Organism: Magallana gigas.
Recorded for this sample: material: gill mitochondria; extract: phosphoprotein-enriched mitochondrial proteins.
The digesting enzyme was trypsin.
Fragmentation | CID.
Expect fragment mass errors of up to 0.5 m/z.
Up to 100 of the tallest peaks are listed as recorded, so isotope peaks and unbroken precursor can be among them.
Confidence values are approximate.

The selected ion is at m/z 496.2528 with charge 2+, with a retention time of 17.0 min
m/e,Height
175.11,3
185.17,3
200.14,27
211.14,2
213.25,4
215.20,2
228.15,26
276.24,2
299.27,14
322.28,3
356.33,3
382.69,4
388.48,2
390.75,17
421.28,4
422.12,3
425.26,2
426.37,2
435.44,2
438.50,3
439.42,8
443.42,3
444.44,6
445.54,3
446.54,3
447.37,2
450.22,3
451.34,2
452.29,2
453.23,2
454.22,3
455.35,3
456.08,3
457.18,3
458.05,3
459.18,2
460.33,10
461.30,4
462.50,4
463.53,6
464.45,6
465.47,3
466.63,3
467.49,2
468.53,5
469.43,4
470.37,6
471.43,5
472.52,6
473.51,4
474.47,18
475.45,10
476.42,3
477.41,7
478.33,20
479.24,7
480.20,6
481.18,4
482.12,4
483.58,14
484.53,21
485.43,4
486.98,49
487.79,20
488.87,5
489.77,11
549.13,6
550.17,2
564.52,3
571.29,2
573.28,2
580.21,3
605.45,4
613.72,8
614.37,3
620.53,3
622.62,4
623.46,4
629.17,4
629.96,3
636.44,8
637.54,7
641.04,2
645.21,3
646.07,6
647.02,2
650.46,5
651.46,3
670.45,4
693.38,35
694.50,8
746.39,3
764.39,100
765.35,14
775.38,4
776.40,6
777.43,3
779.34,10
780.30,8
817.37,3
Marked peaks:
y1 +R: 175.11
y2 +M[Oxidation]: 322.28
y3 +V: 421.28
y5 +SQ: 636.44
y6 +G: 693.38
y7 +A: 764.39
b2 +NI: 228.15
b3 +A: 299.27
b4 +G: 356.33
b6 +SQ: 571.29
b7 +V: 670.45
b8 +M[Oxidation]: 817.37
y7-H2O: 746.39
b2-NH3: 211.14
b5-H2O: 425.26
a2: 200.14
precursor-H2O 2+: 486.98
y6 13C: 694.50
y7 13C: 765.35
Ranked matches: {"NIAGSQVM[Oxidation]R": 0.99}
PTMs: oxidation on M8
Calculated mass: 990.4917 Da
Cleavages seen: 6 of 8
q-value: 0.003
Order not shown by the fragments: N1-I2, S5-Q6